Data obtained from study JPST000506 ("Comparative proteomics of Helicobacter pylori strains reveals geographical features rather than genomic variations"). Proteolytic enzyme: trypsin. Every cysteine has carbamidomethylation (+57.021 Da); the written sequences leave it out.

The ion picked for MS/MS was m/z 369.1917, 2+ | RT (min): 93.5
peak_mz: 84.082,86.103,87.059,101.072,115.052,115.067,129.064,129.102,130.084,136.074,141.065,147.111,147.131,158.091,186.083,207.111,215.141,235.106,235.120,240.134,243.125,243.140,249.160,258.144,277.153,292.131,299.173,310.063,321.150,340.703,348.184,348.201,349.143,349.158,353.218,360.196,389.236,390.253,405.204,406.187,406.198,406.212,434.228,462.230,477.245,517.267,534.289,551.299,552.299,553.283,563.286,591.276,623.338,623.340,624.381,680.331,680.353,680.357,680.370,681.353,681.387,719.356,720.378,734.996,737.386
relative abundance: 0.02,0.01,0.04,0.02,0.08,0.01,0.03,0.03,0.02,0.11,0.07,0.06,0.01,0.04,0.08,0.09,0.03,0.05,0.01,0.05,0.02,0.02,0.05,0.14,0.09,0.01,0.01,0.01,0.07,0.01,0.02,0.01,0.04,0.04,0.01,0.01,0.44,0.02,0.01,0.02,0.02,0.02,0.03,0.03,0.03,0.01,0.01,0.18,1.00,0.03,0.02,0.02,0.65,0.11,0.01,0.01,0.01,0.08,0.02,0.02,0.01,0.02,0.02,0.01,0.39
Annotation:
m/z 147.111: y1 +K
m/z 389.236: y3 +LE
m/z 552.299: y4 +Y
m/z 623.340: y5 +A
m/z 680.357: y6 +G
m/z 115.052: b2 +GG
m/z 186.083: b3 +A
m/z 349.143: b4 +Y
m/z 462.230: b5 +L
m/z 591.276: b6 +E
m/z 129.102: y1-18
m/z 130.084: y1-17
m/z 258.144: y2-18
m/z 534.289: y4-18
m/z 158.091: a3
m/z 360.196: p-18^2
m/z 101.072: internal-GA-28
m/z 129.064: internal-GA
m/z 207.111: internal-AY-28
m/z 235.106: internal-AY
m/z 249.160: internal-YL-28
m/z 277.153: internal-YL
m/z 406.198: internal-YLE
m/z 136.074: Y immonium
Peptide candidates:
  GGAYLEK (prob. 99%)
Modified residues: none
Formula: C33H52N8O11
Bond coverage: 6 of 6
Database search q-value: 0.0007
Organism: Helicobacter pylori
Stretches of unproven order: none